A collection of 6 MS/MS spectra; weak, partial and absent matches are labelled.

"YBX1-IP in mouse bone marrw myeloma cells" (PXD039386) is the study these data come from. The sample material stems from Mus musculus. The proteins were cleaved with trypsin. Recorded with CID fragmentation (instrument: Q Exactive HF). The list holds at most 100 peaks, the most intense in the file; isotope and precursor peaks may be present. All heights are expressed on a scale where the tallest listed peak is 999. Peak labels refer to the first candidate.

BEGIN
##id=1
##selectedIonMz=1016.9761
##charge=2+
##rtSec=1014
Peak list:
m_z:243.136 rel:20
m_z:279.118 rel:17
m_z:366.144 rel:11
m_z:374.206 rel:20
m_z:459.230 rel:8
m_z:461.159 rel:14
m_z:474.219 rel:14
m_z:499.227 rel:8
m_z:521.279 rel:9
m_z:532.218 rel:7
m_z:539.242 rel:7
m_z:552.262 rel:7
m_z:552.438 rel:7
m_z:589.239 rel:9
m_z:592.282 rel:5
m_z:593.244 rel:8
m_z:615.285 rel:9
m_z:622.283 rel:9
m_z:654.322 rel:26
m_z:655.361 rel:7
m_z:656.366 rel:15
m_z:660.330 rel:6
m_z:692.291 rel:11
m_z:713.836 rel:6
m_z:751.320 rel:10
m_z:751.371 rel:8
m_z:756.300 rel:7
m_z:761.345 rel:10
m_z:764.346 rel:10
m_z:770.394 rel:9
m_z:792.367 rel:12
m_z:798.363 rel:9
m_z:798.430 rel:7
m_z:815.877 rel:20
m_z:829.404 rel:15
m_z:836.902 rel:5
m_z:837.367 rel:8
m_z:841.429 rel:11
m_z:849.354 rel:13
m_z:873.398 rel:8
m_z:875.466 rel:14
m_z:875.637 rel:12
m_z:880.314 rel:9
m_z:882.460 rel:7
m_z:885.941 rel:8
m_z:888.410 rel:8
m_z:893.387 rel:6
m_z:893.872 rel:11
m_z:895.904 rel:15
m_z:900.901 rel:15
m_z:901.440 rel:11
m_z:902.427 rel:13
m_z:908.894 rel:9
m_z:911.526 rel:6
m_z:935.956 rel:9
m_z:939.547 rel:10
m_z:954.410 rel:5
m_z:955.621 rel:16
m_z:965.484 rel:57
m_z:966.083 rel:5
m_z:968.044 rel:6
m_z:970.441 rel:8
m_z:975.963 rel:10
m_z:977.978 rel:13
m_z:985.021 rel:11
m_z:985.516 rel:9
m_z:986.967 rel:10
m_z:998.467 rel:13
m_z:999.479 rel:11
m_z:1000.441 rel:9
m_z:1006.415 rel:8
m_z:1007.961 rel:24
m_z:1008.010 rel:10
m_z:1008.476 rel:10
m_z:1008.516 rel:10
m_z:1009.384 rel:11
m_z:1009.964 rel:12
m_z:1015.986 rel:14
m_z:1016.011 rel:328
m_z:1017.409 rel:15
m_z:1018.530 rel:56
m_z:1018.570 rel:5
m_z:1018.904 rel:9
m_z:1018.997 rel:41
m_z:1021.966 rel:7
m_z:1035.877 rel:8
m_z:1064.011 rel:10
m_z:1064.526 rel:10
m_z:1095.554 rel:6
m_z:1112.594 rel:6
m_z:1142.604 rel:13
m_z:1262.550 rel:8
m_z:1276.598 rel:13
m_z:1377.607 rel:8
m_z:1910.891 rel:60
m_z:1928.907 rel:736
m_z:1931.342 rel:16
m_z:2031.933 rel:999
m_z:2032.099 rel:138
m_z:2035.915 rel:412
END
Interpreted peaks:
b5: 532.218
y5: 655.361
y5 M+1: 656.366
y6: 770.394
b8: 837.367
y15++: 902.427
b9: 1000.441
precursor-NH3++: 1007.961
b11: 1262.550
b12: 1377.607
precursor: 2031.933
Sequence: VESSEFGTYYVDHTNKR selected as M+1
Probability correct: 55%
Alternatives: nothing close
Neutral mass: 2031.938 Da (M+1 peak)

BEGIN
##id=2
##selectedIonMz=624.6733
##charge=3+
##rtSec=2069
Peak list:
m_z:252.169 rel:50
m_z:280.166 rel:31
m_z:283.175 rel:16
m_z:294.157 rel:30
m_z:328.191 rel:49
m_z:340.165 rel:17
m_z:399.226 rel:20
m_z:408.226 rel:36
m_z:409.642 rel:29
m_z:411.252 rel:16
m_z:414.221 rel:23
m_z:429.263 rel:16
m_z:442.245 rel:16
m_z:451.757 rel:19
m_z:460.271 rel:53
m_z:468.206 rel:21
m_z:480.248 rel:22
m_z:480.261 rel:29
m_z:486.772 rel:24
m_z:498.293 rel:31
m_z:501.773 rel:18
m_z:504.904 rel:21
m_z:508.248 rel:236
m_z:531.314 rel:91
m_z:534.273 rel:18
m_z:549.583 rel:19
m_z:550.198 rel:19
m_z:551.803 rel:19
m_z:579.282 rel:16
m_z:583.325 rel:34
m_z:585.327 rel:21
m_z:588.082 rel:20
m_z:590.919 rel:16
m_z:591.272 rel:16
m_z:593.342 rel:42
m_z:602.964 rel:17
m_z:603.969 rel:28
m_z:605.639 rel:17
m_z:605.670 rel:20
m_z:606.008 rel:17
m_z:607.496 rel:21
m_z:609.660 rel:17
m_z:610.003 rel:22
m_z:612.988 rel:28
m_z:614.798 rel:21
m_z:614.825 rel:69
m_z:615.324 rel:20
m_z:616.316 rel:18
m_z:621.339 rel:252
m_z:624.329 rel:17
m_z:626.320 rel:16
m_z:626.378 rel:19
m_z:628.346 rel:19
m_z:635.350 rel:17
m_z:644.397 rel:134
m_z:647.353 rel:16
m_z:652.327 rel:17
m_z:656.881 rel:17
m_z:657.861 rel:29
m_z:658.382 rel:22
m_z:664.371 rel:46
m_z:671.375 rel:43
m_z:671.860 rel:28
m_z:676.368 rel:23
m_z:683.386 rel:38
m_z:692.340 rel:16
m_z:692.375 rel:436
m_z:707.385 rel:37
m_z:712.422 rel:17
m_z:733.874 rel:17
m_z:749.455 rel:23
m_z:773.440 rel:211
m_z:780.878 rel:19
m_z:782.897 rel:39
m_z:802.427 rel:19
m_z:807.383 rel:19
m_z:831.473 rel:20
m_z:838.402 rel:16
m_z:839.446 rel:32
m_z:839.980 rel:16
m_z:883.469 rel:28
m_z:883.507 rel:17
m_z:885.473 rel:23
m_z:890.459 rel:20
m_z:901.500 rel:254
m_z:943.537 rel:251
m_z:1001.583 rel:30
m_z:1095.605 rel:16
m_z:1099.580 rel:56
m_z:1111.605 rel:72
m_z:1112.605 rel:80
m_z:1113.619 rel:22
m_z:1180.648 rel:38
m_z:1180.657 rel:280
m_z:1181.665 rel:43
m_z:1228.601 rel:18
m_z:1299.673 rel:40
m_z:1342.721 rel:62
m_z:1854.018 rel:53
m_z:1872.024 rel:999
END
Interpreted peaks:
int PT(-h2o)V: 280.166
b3: 294.157
int DVLA: 399.226
int PT(-h2o)VQ: 408.226
y8-H2O++: 442.245
y4: 460.271
b5: 508.248
y5: 531.314
a6: 593.342
y17+++: 605.670
y17+++ M+1: 606.008
b12++: 614.825
b12++ M+1: 615.324
b6: 621.339
y6: 644.397
b7: 692.375
y7: 773.440
y8: 901.500
b11: 1099.580
y11: 1180.657
y11 M+1: 1181.665
precursor: 1872.024
Sequence: GHVDVLAPT(-h2o)VQELAALEK
Probability correct: 80%
Alternatives: nothing close
Neutral mass: 1870.998 Da

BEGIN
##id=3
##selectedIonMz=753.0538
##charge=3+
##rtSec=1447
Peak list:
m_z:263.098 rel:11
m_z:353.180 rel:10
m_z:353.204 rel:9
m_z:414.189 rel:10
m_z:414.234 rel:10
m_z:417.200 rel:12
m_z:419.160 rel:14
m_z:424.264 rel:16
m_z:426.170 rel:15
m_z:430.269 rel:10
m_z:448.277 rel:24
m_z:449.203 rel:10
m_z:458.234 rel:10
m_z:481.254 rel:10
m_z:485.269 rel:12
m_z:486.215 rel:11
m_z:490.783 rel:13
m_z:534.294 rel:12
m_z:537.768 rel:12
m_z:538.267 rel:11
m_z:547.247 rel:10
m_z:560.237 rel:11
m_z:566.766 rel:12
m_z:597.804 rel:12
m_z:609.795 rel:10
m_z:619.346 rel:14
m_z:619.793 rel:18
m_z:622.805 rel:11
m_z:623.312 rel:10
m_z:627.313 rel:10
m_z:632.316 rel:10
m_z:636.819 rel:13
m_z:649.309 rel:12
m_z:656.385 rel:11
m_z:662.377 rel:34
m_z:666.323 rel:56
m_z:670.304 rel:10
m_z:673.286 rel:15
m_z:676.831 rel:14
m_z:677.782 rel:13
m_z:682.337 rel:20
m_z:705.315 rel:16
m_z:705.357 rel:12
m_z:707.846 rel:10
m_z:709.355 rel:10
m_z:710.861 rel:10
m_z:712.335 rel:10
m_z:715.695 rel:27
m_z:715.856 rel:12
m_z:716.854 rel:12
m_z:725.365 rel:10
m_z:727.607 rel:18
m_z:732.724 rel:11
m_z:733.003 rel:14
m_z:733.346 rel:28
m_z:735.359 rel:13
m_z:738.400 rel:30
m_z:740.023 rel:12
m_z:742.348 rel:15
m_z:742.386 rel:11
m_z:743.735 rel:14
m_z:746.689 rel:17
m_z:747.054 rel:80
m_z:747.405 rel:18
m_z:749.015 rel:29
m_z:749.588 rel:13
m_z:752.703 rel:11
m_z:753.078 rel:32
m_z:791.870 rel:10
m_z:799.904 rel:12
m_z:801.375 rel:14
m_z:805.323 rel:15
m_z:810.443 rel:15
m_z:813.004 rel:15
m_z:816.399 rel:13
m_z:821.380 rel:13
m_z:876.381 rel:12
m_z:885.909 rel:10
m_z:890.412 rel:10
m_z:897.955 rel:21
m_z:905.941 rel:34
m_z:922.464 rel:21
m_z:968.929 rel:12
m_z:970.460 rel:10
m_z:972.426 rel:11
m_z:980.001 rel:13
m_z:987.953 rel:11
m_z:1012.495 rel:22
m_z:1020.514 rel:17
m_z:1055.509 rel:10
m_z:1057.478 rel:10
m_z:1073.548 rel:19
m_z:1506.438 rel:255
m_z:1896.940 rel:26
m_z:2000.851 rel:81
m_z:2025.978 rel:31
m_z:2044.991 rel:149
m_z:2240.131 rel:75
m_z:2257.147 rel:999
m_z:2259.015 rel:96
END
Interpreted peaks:
b4: 414.234
y4-H2O: 430.269
y4: 448.277
b9++: 537.768
b9++ M+1: 538.267
b11-H2O++: 622.805
b11-H2O++ M+1: 623.312
y6: 662.377
b12-H2O++: 666.323
y18+++: 682.337
b13-H2O++: 715.856
y13-NH3++: 716.854
y13++: 725.365
precursor-H2O+++: 747.054
y16++: 922.464
y18: 2044.991
precursor: 2257.147
Sequence: LVSNH(cam)SLHETSSVFVDSLTK
Probability correct: 35%
Alternatives: nothing close
Neutral mass: 2256.140 Da

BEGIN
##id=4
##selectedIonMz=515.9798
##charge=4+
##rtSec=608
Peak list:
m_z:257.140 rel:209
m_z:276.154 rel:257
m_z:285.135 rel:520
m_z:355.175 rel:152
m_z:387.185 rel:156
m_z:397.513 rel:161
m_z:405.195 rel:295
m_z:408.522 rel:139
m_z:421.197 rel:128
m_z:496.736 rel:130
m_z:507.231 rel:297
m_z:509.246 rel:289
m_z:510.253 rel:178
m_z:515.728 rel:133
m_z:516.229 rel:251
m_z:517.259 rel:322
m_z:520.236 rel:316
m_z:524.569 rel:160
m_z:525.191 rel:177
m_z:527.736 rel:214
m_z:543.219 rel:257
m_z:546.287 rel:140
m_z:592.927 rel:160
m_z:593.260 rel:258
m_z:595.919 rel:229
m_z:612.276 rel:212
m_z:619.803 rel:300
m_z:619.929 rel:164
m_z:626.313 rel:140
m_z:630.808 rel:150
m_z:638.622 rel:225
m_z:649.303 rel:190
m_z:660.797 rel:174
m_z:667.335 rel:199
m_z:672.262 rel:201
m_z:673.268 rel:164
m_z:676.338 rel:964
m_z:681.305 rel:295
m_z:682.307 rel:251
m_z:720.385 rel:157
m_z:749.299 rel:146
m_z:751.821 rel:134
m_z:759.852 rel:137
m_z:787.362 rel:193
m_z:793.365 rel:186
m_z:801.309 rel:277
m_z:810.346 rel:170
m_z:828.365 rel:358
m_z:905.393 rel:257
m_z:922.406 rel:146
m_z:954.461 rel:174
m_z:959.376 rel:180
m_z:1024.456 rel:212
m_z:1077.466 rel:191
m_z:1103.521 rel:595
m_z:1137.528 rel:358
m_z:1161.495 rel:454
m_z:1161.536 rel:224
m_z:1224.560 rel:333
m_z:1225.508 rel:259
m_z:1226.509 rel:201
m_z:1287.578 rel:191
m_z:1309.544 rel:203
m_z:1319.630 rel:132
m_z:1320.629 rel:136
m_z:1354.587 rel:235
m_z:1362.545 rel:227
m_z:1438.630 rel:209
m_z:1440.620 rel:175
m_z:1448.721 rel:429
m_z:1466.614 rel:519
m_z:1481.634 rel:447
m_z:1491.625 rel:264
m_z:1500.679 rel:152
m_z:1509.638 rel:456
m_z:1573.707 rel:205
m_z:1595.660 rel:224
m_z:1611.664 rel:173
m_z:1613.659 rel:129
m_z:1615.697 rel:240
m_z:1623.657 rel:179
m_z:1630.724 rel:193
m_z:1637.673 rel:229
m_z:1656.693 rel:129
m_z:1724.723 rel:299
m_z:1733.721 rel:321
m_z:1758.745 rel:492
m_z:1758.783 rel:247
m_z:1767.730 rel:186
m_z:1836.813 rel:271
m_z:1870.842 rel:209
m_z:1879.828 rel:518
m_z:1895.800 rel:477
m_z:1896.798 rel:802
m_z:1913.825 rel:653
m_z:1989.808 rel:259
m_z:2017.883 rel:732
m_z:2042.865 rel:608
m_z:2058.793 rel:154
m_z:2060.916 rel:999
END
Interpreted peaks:
a2: 257.140
y2: 276.154
b2: 285.135
y3-H2O: 387.185
y3: 405.195
int HEEE: 525.191
b4: 543.219
y13+++: 592.927
y13+++ M+1: 593.260
b13+++: 595.919
y9++: 630.808
y14+++: 638.622
b5: 672.262
b5 M+1: 673.268
y5: 681.305
y5 M+1: 682.307
y11++: 759.852
b6: 801.309
y6: 810.346
y8: 1103.521
a11: 1481.634
b11-H2O: 1491.625
y11-H2O: 1500.679
b11: 1509.638
y12-NH3: 1630.724
b12: 1656.693
y13-H2O: 1758.745
b13-H2O: 1767.730
y14-H2O: 1895.800
b14-H2O: 1896.798
y14: 1913.825
Sequence: FHEEEER(cit)RHEEFEEK
Probability correct: 55%
Alternatives: FHEEEERR(cit)HEEFEEK (prob. 30%)
Neutral mass: 2059.890 Da

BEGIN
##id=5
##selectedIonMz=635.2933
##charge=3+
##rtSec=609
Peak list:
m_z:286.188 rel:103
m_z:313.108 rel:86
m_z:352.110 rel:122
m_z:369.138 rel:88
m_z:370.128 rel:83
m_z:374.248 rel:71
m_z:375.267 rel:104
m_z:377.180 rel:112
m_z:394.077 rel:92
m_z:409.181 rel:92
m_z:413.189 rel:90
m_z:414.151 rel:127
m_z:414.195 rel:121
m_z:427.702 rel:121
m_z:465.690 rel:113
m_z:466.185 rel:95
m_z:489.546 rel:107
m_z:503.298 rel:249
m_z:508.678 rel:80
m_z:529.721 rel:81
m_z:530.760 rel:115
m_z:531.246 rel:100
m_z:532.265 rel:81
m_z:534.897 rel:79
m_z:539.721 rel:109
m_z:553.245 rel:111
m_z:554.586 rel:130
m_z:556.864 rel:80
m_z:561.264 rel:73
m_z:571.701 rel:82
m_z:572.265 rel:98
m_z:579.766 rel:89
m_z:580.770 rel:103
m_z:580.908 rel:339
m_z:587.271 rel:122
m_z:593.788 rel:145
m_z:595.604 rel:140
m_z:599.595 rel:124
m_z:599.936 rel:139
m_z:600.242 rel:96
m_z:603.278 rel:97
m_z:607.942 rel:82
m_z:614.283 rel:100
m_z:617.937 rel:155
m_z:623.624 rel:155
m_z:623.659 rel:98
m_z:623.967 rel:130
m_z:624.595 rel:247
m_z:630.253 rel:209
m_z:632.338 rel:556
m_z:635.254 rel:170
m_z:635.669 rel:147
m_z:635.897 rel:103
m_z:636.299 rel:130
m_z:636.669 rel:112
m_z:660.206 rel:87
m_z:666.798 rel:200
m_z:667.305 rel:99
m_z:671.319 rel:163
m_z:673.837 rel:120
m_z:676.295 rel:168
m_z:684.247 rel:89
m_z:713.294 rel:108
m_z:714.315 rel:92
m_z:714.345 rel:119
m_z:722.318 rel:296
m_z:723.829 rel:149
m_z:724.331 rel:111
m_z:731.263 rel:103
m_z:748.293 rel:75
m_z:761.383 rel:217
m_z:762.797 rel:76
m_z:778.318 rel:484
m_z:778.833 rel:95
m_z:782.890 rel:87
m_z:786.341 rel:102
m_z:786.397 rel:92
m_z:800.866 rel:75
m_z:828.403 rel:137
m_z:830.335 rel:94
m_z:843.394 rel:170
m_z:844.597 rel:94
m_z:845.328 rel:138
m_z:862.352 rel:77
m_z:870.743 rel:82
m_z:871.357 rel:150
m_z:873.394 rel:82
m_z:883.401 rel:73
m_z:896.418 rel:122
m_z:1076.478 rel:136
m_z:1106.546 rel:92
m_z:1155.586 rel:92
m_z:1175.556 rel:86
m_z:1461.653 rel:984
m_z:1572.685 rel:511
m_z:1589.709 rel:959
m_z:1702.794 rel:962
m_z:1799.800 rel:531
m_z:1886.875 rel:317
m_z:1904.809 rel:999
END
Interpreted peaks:
y2-NH3: 286.188
y3: 374.248
y4: 503.298
b5: 572.265
y5: 632.338
y10++: 666.798
y10++ M+1: 667.305
y11-H2O++: 722.318
y6: 761.383
y12-H2O++: 786.341
b7: 828.403
y13-NH3++: 843.394
y7-NH3: 873.394
y8: 1076.478
y11: 1461.653
y12-NH3: 1572.685
y12: 1589.709
y13: 1702.794
Sequence: NSLQEQQE(cam)EEEEARK
Probability correct: 55%
Alternatives: NSLQEQQEE(cam)EEEARK (prob. 20%)
Neutral mass: 1902.858 Da

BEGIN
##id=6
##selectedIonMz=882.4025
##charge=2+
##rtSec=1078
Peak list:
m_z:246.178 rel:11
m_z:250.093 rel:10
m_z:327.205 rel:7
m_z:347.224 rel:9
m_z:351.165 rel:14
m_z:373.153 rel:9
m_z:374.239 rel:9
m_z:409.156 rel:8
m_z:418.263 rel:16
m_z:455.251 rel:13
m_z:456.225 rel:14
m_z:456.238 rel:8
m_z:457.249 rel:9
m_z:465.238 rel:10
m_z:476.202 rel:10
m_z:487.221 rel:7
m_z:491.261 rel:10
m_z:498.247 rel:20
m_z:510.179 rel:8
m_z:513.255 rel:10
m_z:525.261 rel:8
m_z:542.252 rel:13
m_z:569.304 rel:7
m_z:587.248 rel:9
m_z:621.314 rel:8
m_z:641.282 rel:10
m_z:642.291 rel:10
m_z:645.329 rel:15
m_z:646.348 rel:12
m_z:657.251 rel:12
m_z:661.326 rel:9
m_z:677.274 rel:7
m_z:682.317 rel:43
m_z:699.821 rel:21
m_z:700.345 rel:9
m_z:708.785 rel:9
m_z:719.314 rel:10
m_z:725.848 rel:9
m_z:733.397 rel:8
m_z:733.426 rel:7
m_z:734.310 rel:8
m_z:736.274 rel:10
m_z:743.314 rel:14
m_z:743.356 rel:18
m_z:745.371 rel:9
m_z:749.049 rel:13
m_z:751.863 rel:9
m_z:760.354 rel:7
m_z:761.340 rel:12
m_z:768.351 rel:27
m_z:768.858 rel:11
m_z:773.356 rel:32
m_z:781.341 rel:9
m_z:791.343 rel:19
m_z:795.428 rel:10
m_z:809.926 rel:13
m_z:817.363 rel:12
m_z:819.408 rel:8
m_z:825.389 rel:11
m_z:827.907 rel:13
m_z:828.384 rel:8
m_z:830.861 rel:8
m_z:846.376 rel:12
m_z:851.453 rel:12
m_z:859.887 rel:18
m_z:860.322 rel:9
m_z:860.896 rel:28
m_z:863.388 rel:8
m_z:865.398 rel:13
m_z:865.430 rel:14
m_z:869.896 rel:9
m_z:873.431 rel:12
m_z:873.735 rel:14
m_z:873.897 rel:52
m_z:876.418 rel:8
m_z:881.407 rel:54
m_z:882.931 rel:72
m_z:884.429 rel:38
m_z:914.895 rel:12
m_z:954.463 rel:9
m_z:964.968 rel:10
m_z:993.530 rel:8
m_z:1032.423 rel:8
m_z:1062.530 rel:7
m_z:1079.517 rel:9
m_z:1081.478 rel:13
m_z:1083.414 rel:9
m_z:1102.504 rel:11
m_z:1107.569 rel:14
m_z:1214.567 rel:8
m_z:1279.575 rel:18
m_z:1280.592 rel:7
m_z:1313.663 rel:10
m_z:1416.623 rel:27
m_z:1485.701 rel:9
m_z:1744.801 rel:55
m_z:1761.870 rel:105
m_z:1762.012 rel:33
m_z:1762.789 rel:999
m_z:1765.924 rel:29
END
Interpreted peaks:
b5: 510.179
y5: 645.329
b6: 657.251
y14++: 743.356
y7: 865.430
precursor-NH3++: 873.897
y10: 1107.569
y14: 1485.701
Sequence: DYSSGFGGKYGVQAD(cam)R
Probability correct: 20%
Alternatives: DYSSGFGGK(cam)YGVQADR (prob. 15%)
Neutral mass: 1762.790 Da